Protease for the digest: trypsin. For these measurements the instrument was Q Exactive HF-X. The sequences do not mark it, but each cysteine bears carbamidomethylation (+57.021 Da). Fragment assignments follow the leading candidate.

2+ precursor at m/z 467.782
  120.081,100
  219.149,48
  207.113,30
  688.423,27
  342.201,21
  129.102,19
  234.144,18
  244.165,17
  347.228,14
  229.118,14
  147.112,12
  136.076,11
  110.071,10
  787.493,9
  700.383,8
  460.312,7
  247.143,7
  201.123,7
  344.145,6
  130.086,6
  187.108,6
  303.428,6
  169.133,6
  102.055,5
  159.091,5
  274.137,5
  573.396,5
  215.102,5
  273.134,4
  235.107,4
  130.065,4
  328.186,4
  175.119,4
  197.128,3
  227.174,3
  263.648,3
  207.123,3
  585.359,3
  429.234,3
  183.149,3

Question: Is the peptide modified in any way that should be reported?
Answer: None to report.

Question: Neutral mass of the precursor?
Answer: The calculation (m/z − 1.00728) × 2 returns 933.549 Da.

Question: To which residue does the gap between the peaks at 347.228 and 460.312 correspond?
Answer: The residue matching the gap of 113.084 is leucine or isoleucine (L/I), residue mass 113.084.

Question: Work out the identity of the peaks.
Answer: 147.112 (y1 +K) | 234.144 (y2 +S) | 347.228 (y3 +L) | 460.312 (y4 +L) | 573.396 (y5 +L) | 688.423 (y6 +D) | 787.493 (y7 +V) | 247.143 (b2 +FV) | 129.102 (y1-H2O) | 130.086 (y1-NH3) | 219.149 (a2) | 187.108 (internal VD-CO) | 201.123 (internal LS) | 215.102 (internal VD) | 227.174 (internal LL) | 229.118 (internal DL) | 328.186 (internal VDL) | 342.201 (internal DLL) | 120.081 (F immonium)

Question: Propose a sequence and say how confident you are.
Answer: FVDLLLSK
Confidence in the match: 99%
Competing matches: -